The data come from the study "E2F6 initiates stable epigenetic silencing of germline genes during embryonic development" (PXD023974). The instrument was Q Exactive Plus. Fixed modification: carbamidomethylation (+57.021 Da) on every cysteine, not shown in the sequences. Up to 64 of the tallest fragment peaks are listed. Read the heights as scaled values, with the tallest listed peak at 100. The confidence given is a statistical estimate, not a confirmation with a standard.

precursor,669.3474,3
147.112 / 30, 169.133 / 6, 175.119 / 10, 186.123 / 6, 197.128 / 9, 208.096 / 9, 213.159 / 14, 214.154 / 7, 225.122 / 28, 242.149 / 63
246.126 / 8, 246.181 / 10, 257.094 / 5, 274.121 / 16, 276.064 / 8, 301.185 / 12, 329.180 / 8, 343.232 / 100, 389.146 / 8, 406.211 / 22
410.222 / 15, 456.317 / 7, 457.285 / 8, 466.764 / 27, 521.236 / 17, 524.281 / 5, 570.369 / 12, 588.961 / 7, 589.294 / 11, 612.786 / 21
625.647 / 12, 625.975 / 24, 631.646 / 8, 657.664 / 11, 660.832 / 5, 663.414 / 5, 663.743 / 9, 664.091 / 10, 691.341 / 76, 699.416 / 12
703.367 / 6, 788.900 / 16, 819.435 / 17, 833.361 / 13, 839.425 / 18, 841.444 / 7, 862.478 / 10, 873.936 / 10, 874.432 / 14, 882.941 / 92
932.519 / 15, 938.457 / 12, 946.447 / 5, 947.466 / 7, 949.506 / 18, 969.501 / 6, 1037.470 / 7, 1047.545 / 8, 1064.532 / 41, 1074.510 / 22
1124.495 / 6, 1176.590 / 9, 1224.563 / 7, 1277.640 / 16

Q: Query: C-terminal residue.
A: Lysine (K)

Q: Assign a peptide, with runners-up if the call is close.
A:
1. LQSTGNKTEDLKGIDCVK (confidence 0.99)

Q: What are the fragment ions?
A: y1 147.112, int(KG) 186.123, a2 214.154, b2-NH3 225.122, b2 242.149, y2 246.181, int(DC) 276.064, a3 301.185, b3 329.180, int(IDC) 389.146, y3 406.211, y7++ 410.222, y8++ 466.764, y4 521.236, y9++ 524.281, y16+++ 588.961, y16+++ isotope 589.294, y17+++ 631.646, y6 691.341, y12++ 703.367, y14++ 788.900, y7 819.435, y15++ 839.425, y16-H2O++ 873.936, y16-NH3++ 874.432, y16++ 882.941, y8 932.519, y17-NH3++ 938.457, y9 1047.545, b10 1074.510, y10 1176.590, y11 1277.640